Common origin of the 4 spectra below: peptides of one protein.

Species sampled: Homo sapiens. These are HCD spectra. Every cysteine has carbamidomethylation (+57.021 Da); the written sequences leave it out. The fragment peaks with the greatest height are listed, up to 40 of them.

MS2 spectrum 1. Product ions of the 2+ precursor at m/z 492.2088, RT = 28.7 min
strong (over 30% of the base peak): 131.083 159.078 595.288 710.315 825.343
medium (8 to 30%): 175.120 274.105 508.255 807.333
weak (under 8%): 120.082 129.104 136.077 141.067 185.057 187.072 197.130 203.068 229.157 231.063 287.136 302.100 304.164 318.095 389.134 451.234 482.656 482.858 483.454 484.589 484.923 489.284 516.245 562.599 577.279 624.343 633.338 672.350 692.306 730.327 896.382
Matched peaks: Imm-F = 120.08, a2 = 131.08, b2-H2O = 141.07, b2 = 159.08, y1 = 175.12, int DS-H2O = 185.06, int AD = 187.07, int DS = 203.07, int DD = 231.06, b3 = 274.11, y2-NH3 = 287.14, int ADD = 302.10, y2 = 304.16, int DDS = 318.10, b4 = 389.13, y3 = 451.23, y4 = 508.26, y5-H2O = 577.28, y5 = 595.29, y6-H2O = 692.31, y6 = 710.32, y7-H2O = 807.33, y7 = 825.34, y8 = 896.38
Proposed peptide: SADDSGFER
Posterior probability: 99%
Could also be: none close

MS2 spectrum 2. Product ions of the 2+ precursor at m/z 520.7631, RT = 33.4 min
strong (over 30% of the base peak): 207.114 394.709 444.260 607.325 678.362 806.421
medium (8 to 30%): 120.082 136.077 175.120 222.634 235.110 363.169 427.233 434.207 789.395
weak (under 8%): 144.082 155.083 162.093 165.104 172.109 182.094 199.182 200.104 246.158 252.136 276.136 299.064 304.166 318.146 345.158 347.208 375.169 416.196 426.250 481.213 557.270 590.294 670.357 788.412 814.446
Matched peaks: Imm-F = 120.08, Imm-Y = 136.08, int QA-CO = 172.11, y1 = 175.12, int QA = 200.10, a2 = 207.11, y4 2+ = 222.63, b2 = 235.11, y2 = 246.16, int FQ = 276.14, y5 2+ = 304.17, b3-H2O = 345.16, y3 = 347.21, b3 = 363.17, y7-H2O 2+ = 394.71, b4-H2O = 416.20, y4-H2O = 426.25, y4-NH3 = 427.23, b4 = 434.21, y4 = 444.26, y5-NH3 = 590.29, y5 = 607.33, y6 = 678.36, y7-H2O = 788.41, y7-NH3 = 789.40, y7 = 806.42
Proposed peptide: SFQAYPTAR
Posterior probability: 99%
Could also be: none close

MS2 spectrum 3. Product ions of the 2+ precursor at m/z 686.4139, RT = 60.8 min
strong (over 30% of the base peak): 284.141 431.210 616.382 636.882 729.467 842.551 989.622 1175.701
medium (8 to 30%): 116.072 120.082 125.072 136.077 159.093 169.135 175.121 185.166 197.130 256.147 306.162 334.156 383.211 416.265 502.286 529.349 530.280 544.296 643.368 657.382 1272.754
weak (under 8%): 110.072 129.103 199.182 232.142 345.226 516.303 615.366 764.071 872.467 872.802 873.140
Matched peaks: Imm-F = 120.08, Imm-W = 159.09, a2 = 169.14, y1 = 175.12, b2 = 197.13, y2 = 232.14, int PW-CO = 256.15, int PW = 284.14, int WF-CO = 306.16, int WF = 334.16, y3 = 345.23, b3 = 383.21, y4 = 416.27, int PWF = 431.21, a4 = 502.29, y5 = 529.35, b4 = 530.28, int PWFL = 544.30, a5 = 615.37, y6 = 616.38, y11 2+ = 636.88, b5 = 643.37, int PWFLL = 657.38, y7 = 729.47, y8 = 842.55, y9 = 989.62, y10 = 1175.70, y11 = 1272.75
Proposed peptide: VPWFLLSLALGR
Posterior probability: 99%
Could also be: none close

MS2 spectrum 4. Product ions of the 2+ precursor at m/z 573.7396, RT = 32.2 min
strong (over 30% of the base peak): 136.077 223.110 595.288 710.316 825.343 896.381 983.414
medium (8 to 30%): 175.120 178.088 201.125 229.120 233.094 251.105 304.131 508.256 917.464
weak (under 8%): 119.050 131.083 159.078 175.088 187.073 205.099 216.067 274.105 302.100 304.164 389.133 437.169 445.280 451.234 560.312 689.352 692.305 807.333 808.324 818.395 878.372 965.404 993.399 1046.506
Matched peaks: int SA-CO = 131.08, Imm-Y = 136.08, int SA = 159.08, y1 = 175.12, int AD = 187.07, int GF = 205.10, a2 = 223.11, b2-H2O = 233.09, b2 = 251.11, int SAD = 274.11, int ADD = 302.10, b3-H2O = 304.13, y2 = 304.16, int SADD = 389.13, b4 = 437.17, y3 = 451.23, y4 = 508.26, y5 = 595.29, y6-H2O = 692.31, y6 = 710.32, y7-H2O = 807.33, y7-NH3 = 808.32, y7 = 825.34, y8-H2O = 878.37, y8 = 896.38, y9-H2O = 965.40, y9 = 983.41
Proposed peptide: YSADDSGFER
Posterior probability: 99%
Could also be: none close

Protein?
Interleukin-17 receptor C (IL17RC, Q8NAC3).

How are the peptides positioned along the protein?
VPWFLLSLALGR (3-14), SFQAYPTAR (199-207), YSADDSGFER (590-599), SADDSGFER (591-599).

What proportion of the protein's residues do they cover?
They cover 4% of the protein, 31 of its 791 residues.